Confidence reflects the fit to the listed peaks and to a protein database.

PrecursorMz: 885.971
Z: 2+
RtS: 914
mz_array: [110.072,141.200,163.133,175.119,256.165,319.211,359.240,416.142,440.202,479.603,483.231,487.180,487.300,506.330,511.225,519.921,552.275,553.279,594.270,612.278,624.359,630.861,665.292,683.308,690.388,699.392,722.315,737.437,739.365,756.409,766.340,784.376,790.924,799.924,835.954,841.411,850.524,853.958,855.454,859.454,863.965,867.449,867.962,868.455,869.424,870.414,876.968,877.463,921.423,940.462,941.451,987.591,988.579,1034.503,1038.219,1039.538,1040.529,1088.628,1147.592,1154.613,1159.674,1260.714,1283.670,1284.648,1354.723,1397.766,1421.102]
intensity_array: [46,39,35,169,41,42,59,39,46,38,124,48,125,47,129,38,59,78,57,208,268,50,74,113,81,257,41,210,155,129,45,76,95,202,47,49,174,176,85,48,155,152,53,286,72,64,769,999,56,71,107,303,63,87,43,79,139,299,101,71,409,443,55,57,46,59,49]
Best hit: TASNHTATHLLHQALR, probability 99%
Molecular formula: C75H123N27O23
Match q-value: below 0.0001
Protein's organism: Cellulophaga lytica
Order not fixed by the main ion series: T1-A2, A14-L15
Peaks accounted for: 175.119 -> y1, 359.240 -> y3, 487.300 -> y4, 624.359 -> y5, 737.437 -> y6, 850.524 -> y7, 987.591 -> y8, 1088.628 -> y9, 1159.674 -> y10, 1260.714 -> y11, 630.861 -> y11^2+, 1397.766 -> y12, 699.392 -> y12^2+, 756.409 -> y13^2+, 799.924 -> y14^2+, 511.225 -> b5, 612.278 -> b6, 683.308 -> b7, 921.423 -> b9, 1034.503 -> b10, 1147.592 -> b11, 1284.648 -> b12, 690.388 -> y12-18^2+, 790.924 -> y14-18^2+, 594.270 -> b6-18, 665.292 -> b7-18, 766.340 -> b8-18, 483.231 -> a5, 876.968 -> precursor-18^2+, 877.463 -> precursor-17^2+, 110.072 -> imm H

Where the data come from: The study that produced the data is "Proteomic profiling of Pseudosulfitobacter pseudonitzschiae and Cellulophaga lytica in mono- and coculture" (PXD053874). The study's record names Cellulophaga lytica and Pseudosulfitobacter pseudonitzschiae. Experimental condition: material: cells from agar colonies; medium: RMAR agar (1.2% agar). Enzyme: trypsin. MS2 spectra: HCD, acquired on Orbitrap Exploris 480.